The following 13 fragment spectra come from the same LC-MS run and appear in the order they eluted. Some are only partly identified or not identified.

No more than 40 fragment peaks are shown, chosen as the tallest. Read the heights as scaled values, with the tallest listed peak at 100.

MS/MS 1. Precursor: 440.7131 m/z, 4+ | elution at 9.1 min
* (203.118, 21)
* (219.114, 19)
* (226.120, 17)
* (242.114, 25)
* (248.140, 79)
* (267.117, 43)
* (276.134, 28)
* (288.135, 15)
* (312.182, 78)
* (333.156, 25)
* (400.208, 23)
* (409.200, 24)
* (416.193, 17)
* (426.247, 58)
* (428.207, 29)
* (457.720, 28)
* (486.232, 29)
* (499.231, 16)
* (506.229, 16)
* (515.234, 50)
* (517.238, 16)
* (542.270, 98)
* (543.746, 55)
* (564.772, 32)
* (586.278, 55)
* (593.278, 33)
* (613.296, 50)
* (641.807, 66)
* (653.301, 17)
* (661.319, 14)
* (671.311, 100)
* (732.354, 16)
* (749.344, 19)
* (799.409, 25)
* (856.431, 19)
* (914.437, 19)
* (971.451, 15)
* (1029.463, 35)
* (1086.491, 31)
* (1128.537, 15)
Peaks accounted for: 248.140 a2 | 276.134 b2 | 312.182 y2 | 333.156 b3 | 400.208 y6++ | 409.200 y10+++ | 416.193 b4-H2O | 457.720 y7++ | 506.229 y8-H2O++ | 515.234 y8++ | 517.238 b5-H2O | 542.270 y4 | 564.772 y9++ | 613.296 y10++ | 653.301 y5-H2O | 671.311 y5 | 799.409 y6 | 914.437 y7 | 1029.463 y8 | 1128.537 y9
Best candidate: [Carbamidomethyl]-AFGTTPVDDKETEHR 70%

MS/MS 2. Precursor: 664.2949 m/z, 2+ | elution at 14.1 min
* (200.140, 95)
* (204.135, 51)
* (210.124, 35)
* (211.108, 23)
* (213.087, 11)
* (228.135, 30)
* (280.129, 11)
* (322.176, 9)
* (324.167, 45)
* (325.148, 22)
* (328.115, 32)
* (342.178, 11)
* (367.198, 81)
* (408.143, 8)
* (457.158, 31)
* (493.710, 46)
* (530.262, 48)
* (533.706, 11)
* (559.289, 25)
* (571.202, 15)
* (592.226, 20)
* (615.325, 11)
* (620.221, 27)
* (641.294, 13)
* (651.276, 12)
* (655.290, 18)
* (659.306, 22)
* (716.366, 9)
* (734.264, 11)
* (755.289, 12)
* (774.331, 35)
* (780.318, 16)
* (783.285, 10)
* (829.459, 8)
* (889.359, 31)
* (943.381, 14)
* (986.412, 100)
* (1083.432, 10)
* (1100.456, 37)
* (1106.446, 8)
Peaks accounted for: -
Best candidate: unidentified

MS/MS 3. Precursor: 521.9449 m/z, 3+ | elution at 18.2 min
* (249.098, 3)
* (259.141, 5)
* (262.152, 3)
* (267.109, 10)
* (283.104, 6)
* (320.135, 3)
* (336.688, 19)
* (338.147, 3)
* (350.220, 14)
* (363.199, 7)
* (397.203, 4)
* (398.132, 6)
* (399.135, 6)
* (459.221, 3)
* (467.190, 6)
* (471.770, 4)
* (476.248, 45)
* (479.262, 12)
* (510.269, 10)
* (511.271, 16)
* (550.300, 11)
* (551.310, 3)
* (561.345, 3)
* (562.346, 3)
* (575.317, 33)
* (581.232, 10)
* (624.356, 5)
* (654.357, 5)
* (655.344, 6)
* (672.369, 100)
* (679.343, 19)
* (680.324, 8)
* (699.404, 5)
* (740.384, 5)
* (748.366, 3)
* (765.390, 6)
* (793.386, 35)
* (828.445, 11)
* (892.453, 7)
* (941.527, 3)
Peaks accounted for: 249.098 int. HE-H2O | 259.141 y2-NH3 | 267.109 int. HE | 320.135 int. HEA-H2O | 336.688 y6++ | 338.147 int. HEA | 350.220 b3 | 459.221 y4-NH3 | 467.190 int. HEAE | 476.248 y4 | 479.262 b4 | 550.300 b5 | 575.317 y5 | 654.357 y6-H2O | 655.344 y6-NH3 | 672.369 y6 | 679.343 b6 | 765.390 a7 | 793.386 b7 | 892.453 b8
Best candidate: LVHEAENVPVGE[Methyl]TR 85%

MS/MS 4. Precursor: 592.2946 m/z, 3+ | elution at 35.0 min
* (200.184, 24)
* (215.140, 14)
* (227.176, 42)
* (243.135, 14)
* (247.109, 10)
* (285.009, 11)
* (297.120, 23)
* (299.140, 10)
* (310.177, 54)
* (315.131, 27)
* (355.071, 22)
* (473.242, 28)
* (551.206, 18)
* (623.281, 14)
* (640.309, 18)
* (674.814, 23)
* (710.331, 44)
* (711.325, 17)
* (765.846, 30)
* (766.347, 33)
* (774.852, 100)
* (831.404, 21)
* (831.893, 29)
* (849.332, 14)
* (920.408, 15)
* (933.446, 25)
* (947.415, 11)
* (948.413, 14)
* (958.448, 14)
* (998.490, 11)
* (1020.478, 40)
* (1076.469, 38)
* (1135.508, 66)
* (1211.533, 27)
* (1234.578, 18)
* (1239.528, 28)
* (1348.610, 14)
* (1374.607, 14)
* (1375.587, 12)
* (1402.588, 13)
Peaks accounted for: -
Best candidate: not identified

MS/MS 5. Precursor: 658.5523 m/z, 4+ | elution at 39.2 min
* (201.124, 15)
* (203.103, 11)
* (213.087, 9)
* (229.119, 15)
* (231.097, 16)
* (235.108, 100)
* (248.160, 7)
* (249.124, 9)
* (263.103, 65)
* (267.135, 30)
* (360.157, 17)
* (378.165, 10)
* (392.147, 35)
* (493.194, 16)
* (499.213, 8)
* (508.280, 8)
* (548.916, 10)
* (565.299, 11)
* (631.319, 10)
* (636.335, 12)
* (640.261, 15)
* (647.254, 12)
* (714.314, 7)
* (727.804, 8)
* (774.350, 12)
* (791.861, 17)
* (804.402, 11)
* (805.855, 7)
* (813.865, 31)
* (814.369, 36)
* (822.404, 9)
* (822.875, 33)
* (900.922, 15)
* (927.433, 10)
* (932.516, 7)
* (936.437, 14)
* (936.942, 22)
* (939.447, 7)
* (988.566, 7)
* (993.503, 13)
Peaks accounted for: 201.124 a2 | 229.119 b2 | 248.160 y2 | 508.280 y4 | 548.916 y16+++ | 565.299 y5 | 636.335 y6 | 647.254 b6 | 774.350 y15++ | 804.402 y8-H2O | 813.865 y16-H2O++ | 814.369 y16-NH3++ | 822.404 y8 | 822.875 y16++ | 900.922 y18++ | 927.433 y19-H2O++ | 936.437 y19++ | 936.942 y19++ isotope
Best candidate: LDSDSEIAGVPPLHADGPGEAGPYTK with a calcium ion in place of two protons (+37.947 Da) (unlocalised) 40%

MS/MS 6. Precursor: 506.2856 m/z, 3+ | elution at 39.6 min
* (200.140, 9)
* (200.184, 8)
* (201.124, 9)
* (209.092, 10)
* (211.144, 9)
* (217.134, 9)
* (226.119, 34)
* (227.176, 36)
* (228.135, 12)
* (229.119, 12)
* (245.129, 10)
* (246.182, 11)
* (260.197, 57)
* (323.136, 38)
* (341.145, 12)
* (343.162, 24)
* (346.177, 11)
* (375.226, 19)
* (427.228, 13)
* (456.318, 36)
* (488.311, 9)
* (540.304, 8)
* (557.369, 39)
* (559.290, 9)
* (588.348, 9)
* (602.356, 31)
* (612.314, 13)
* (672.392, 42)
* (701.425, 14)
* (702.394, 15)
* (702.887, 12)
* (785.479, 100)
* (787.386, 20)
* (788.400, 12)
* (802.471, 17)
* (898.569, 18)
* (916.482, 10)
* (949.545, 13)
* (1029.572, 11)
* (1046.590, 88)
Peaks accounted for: 200.140 a2 | 228.135 b2 | 260.197 y2 | 343.162 b3 | 346.177 int. PFT | 375.226 y3 | 488.311 y4 | 559.290 int. PFTVN | 602.356 y5 | 701.425 y6 | 802.471 y7 | 949.545 y8 | 1029.572 y9-NH3 | 1046.590 y9
Best candidate: LNN[Deamidated]KPFTVNIDIK 60% or LN[Deamidated]NKPFTVNIDIK 40%

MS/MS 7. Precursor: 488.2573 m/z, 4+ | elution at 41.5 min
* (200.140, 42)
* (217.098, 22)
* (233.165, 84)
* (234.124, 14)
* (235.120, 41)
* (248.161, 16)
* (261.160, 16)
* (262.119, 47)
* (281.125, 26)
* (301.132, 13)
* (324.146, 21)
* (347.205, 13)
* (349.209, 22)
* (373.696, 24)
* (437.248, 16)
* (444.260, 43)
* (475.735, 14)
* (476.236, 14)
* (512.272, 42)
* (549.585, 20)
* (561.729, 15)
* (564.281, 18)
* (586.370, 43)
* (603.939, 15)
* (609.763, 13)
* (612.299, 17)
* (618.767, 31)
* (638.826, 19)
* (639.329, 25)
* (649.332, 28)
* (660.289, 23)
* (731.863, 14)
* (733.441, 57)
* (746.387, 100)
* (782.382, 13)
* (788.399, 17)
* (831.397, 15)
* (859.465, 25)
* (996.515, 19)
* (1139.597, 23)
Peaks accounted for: 233.165 a2 | 234.124 int. FN-CO | 235.120 int. PH | 248.161 y2 | 261.160 b2 | 262.119 int. FN | 281.125 int. HE[Methyl] | 301.132 int. HY | 324.146 int. WH | 347.205 a3 | 349.209 y3 | 373.696 y6++ | 512.272 y4 | 638.826 y10++ | 639.329 y10++ isotope | 649.332 y5 | 731.863 y11++ | 746.387 y6 | 859.465 y7
Best candidate: LFNLWHE[Methyl]HLPHYTTK 85%

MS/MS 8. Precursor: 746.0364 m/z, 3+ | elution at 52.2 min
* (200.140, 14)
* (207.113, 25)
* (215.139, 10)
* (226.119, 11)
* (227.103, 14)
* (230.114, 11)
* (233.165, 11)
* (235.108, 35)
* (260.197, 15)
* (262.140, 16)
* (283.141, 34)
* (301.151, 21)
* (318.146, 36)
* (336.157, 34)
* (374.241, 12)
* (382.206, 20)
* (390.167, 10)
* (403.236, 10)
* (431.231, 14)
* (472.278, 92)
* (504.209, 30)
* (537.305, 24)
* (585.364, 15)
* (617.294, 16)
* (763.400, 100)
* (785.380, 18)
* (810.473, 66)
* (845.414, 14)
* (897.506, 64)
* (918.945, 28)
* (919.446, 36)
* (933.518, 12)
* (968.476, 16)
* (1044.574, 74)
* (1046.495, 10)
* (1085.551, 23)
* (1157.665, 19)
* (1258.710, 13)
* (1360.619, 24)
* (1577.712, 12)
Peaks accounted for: 260.197 y2 | 283.141 b3-H2O | 301.151 b3 | 374.241 y3 | 382.206 y6++ | 390.167 int. PEY | 504.209 int. PEYN | 537.305 y4 | 617.294 int. PEYNI | 763.400 y6 | 845.414 y14++ | 918.945 y15++ | 919.446 y15++ isotope | 968.476 y16++ | 1360.619 b12
Best candidate: ATQVFLDNTYQGIPEYNIK with a sodium ion in place of a proton (+21.982 Da); the site is not settled 90%

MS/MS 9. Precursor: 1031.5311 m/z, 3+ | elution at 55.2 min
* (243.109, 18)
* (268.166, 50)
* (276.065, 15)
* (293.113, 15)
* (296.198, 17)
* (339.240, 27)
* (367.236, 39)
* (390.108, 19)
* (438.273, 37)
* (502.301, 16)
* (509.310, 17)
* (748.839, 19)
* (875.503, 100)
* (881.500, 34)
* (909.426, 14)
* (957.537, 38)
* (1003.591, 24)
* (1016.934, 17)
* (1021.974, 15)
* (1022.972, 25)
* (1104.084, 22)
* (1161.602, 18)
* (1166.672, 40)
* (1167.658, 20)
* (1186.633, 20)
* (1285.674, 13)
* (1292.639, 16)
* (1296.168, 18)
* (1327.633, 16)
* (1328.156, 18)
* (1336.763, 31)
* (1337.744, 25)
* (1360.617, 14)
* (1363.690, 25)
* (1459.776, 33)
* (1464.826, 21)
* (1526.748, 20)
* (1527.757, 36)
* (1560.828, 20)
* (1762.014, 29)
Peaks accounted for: 268.166 b3 | 296.198 int. PVV | 339.240 a4 | 367.236 b4 | 438.273 b5 | 502.301 y4 | 509.310 b6 | 875.503 y7 | 881.500 y15++ | 1003.591 y8 | 1104.084 y19++ | 1161.602 y20++ | 1166.672 y9 | 1292.639 y22++ | 1328.156 y23++ | 1336.763 y11 | 1363.690 y24++ | 1464.826 y12 | 1762.014 y15
Best candidate: APVVAAN[Deamidated]M[Oxidation]DTTNEPSLQGLYKPYIVVER 85%

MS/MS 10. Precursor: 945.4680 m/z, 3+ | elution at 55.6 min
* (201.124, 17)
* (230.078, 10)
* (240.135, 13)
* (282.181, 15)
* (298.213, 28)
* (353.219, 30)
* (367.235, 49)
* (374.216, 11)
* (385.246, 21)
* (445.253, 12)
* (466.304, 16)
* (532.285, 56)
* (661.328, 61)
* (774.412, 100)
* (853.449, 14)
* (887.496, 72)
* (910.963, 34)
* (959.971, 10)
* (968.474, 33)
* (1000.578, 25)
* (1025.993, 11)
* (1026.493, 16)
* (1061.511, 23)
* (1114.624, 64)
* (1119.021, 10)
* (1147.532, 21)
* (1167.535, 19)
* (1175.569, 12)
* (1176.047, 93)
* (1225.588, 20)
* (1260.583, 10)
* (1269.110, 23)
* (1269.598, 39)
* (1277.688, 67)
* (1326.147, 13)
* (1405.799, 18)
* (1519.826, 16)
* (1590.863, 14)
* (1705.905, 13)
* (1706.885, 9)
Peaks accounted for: 201.124 int. LS | 230.078 int. GGD | 298.213 b3 | 367.235 b4-H2O | 374.216 y3 | 385.246 b4 | 445.253 y4 | 466.304 b5-H2O | 532.285 y5 | 661.328 y6 | 774.412 y7 | 853.449 y15++ | 887.496 y8 | 910.963 y16++ | 959.971 y17-NH3++ | 968.474 y17++ | 1000.578 y9 | 1025.993 y18++ | 1026.493 y18++ isotope | 1061.511 y19++ | 1114.624 y10 | 1119.021 y20++ | 1147.532 y21++ | 1167.535 y22-NH3++ | 1176.047 y22++ | 1225.588 y23++ | 1260.583 y24-NH3++ | 1277.688 y11 | 1519.826 y13 | 1590.863 y14 | 1705.905 y15
Best candidate: ALLSVGGDADN[Deamidated]DDANKYNLLLESAQAR 99%

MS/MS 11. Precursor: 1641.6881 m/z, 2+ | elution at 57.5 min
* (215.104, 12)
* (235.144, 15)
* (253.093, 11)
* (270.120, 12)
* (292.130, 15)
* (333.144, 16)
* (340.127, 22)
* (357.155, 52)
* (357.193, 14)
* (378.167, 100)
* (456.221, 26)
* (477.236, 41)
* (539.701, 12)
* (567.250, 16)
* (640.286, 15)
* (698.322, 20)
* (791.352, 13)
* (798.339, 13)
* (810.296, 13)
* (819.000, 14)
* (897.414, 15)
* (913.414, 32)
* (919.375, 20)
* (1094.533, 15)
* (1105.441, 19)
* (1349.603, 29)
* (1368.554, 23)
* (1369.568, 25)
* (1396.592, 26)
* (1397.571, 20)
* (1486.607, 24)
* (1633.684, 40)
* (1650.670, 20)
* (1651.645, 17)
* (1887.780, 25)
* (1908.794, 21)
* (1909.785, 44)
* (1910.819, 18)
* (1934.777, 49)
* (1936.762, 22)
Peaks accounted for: 215.104 b2 | 253.093 y2-NH3 | 270.120 y2 | 292.130 int. YQ | 340.127 y3-NH3 | 357.155 y3 | 378.167 b3 | 456.221 y4 | 477.236 b4 | 567.250 y5-NH3 | 640.286 b5 | 698.322 y6 | 913.414 y8 | 919.375 b7 | 1105.441 b9 | 1349.603 y11 | 1396.592 b11
Best candidate: DVYVYQEGEQYPYYNSYWSQNQVSNH plus a sodium ion in place of a proton (+21.982 Da), site not determined 90%

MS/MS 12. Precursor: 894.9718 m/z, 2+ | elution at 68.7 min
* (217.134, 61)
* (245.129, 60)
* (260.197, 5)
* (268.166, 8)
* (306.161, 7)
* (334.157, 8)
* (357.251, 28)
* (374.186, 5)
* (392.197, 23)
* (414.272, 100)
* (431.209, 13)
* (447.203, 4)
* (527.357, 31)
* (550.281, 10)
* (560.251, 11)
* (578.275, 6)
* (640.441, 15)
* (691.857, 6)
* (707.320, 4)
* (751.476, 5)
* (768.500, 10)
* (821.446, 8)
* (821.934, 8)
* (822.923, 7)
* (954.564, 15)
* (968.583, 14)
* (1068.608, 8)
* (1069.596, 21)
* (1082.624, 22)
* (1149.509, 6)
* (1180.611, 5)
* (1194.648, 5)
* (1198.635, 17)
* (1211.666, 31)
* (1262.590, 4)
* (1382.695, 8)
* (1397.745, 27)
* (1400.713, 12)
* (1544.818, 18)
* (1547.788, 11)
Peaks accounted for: 217.134 a2 | 245.129 b2 | 260.197 y2 | 268.166 int. IGP | 306.161 int. FW-CO | 334.157 int. FW | 357.251 y3 | 374.186 b3-H2O | 392.197 b3 | 414.272 y4 | 431.209 int. PFW | 527.357 y5 | 550.281 a4 | 560.251 int. PFWE | 578.275 b4 | 640.441 y6 | 707.320 b5 | 751.476 y7-NH3 | 768.500 y7 | 968.583 y9 | 1082.624 y10 | 1149.509 b9 | 1194.648 y11-NH3 | 1211.666 y11 | 1262.590 b10 | 1397.745 y12 | 1544.818 y13
Best candidate: FPFWENGE[Methyl]QLIGPLK 85%

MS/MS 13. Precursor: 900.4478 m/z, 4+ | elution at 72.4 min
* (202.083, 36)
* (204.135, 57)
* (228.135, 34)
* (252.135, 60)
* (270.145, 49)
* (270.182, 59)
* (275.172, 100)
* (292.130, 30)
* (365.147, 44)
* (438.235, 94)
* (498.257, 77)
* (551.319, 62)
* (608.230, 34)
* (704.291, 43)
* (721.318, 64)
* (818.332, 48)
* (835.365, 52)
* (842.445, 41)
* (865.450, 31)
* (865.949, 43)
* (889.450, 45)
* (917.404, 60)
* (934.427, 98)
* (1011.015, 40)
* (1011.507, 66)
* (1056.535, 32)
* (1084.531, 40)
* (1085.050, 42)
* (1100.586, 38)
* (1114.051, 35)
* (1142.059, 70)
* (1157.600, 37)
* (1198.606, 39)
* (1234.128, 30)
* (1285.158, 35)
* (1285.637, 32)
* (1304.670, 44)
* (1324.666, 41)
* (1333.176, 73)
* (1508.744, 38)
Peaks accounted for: -
Best candidate: no peptide assigned

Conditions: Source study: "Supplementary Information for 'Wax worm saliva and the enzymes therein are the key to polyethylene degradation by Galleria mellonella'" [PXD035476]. The sample was sourced from Galleria mellonella. Conditions of this sample: material: saliva; time: larva; medium: beeswax. The proteins underwent trypsin digestion. Instrument used: Q Exactive HF.